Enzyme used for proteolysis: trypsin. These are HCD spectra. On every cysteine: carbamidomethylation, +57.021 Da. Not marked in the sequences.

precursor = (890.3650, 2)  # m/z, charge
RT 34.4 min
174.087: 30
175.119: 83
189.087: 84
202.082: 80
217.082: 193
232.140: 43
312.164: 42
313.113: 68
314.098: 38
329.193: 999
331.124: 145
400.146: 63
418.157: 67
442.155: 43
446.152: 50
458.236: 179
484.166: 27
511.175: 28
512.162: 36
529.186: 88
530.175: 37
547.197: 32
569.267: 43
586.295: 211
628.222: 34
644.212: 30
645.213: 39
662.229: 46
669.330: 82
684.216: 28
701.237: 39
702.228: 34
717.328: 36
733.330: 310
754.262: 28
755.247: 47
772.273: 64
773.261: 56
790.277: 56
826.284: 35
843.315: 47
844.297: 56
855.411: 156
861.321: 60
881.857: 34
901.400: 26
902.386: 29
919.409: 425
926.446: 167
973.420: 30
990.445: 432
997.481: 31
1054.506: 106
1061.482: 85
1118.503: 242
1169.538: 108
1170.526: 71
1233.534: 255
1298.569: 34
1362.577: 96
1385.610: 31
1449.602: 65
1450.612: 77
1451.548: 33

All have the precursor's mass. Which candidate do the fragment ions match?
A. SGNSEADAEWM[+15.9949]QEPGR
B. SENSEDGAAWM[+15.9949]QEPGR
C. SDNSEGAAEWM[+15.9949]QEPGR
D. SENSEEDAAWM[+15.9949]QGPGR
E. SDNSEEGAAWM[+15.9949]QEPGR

SENSEDGAAWM[+15.9949]QEPGR (B).

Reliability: 99%
Fragment assignments:
ion	m/z
int. NS-CO	174.09
y1	175.12
a2	189.09
int. NS	202.08
b2	217.08
y2	232.14
y3-NH3	312.16
b3-H2O	313.11
b3-NH3	314.10
y3	329.19
b3	331.12
b4-H2O	400.15
b4	418.16
int. NSED	446.15
y4	458.24
b5-H2O	529.19
b5-NH3	530.18
b5	547.20
y5-NH3	569.27
y5	586.30
b6-H2O	644.21
b6	662.23
y6-CH4SO	669.33
b7-H2O	701.24
b7-NH3	702.23
y6	733.33
b8-H2O	772.27
b8-NH3	773.26
b9-H2O	843.32
b9-NH3	844.30
y7-CH4SO	855.41
b9	861.32
p-NH3(2+)	881.86
y7-H2O	901.40
y7-NH3	902.39
y7	919.41
y8-CH4SO	926.45
y8-NH3	973.42
y8	990.45
y9-CH4SO	997.48
y10-CH4SO	1054.51
y9	1061.48
y10	1118.50
y11-CH4SO	1169.54
y11	1233.53
y12-CH4SO	1298.57
y12	1362.58
y13-CH4SO	1385.61
y13	1449.60
y13+i	1450.61
b13	1451.55